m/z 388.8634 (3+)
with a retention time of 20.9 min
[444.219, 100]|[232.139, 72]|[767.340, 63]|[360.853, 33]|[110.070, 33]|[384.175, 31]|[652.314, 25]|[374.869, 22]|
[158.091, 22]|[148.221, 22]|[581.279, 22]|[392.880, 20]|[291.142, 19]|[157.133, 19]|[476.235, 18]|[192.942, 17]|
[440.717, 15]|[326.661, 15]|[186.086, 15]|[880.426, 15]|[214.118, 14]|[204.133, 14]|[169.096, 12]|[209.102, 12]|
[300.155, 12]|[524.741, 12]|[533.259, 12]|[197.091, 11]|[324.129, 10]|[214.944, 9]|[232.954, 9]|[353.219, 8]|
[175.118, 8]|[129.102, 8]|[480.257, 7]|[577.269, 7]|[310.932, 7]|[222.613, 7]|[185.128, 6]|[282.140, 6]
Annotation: 110.070 immonium H | 157.133 int(AI-CO) | 158.091 y1-NH3 | 175.118 y1 | 185.128 int(AI) | 186.086 int(NA) | 197.091 b2-NH3 | 209.102 int(AH) | 214.118 b2 | 222.613 y4++ | 232.139 y2 | 282.140 y5-H2O++ | 291.142 y5++ | 300.155 int(AID) | 324.129 int(DAH) | 326.661 y6++ | 384.175 y7++ | 440.717 y8++ | 444.219 y4 | 476.235 y9++ | 524.741 y10-NH3++ | 533.259 y10++ | 581.279 y5 | 652.314 y6 | 767.340 y7 | 880.426 y8
Candidate: VNAIDAHPDGR
Probability: 99%
Modifications: none | Intensity explained: 75% | Precursor neutral mass: 1163.568 Da | Order not fixed by the main ion series: P8-D9

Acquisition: Species in the dataset: Yarrowia lipolytica and Rhodotorula toruloides. The sample: strain: IFO0880; material: cells; method: label-free data-dependent acquisition, Orbitrap Fusion Lumos. Digestion protease: trypsin. Method used for fragmentation: HCD.